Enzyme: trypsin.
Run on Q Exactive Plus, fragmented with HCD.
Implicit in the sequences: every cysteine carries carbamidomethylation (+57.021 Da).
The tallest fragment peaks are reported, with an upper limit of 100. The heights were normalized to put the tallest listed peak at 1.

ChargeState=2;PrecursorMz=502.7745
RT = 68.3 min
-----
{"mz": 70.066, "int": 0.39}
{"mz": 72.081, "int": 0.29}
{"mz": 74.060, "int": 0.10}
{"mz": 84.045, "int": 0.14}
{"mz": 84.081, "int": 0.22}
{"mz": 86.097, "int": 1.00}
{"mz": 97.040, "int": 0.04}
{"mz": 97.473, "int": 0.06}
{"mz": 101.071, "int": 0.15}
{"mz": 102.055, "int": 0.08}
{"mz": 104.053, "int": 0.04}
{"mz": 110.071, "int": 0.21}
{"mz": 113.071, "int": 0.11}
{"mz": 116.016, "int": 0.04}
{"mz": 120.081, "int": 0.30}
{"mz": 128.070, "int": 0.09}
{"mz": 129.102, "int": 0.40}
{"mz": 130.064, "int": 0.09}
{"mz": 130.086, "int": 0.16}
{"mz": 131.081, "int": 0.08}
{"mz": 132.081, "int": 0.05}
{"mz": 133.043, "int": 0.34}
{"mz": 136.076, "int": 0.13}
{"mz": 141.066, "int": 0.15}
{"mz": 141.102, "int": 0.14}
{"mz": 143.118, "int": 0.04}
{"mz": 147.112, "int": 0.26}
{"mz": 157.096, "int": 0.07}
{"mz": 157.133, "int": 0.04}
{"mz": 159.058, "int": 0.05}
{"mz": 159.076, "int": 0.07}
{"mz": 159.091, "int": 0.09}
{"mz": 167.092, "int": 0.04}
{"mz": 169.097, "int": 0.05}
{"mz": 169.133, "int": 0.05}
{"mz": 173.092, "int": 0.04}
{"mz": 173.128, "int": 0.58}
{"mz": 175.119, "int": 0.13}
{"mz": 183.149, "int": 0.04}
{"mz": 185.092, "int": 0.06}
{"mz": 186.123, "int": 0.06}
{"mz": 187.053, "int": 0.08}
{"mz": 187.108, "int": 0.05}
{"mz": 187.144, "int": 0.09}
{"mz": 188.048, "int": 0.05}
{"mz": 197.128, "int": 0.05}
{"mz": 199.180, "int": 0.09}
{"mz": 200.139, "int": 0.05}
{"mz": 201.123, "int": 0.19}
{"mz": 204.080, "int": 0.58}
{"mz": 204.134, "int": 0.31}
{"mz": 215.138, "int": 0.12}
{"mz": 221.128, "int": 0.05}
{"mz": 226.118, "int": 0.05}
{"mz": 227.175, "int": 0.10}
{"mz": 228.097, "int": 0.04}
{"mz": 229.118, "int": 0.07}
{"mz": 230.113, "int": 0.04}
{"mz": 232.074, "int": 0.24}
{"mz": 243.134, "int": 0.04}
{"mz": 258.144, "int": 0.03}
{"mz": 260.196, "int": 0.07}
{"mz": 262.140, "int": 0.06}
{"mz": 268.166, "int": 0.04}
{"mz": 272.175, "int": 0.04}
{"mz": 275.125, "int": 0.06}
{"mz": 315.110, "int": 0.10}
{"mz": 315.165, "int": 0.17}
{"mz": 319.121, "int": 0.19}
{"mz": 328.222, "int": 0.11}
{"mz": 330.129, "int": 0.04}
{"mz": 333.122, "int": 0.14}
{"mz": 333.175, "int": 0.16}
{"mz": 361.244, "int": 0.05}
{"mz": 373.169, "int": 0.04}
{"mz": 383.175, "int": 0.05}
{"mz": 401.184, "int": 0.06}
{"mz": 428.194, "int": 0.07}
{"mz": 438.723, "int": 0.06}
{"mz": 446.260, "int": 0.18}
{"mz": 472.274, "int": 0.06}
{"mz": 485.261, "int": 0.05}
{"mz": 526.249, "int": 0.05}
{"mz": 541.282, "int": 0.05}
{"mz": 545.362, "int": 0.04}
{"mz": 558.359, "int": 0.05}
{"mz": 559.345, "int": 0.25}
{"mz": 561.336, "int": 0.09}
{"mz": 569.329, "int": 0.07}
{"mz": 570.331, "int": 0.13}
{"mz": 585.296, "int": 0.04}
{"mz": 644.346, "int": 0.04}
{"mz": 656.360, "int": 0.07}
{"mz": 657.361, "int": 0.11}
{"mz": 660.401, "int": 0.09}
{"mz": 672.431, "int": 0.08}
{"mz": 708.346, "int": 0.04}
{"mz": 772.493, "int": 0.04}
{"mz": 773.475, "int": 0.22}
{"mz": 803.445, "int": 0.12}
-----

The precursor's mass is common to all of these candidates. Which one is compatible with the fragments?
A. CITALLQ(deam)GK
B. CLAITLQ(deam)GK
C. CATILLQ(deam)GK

C fits best. The b and y ions that match come to 5 for A, 5 for B and 9 for C.

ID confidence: 99%
Assignments:
m/z 74.060: immonium T
m/z 84.081: immonium K-NH3
m/z 86.097: immonium L/I
m/z 129.102: y1-H2O
m/z 130.086: y1-NH3
m/z 133.043: a1
m/z 147.112: y1
m/z 186.123: y2-H2O
m/z 187.108: y2-NH3
m/z 204.080: a2
m/z 204.134: y2
m/z 232.074: b2
m/z 315.110: b3-H2O
m/z 315.165: y3-H2O
m/z 328.222: TIL internal
m/z 333.122: b3
m/z 333.175: y3
m/z 428.194: b4-H2O
m/z 446.260: y4
m/z 541.282: b5-H2O
m/z 559.345: y5
m/z 672.431: y6
m/z 773.475: y7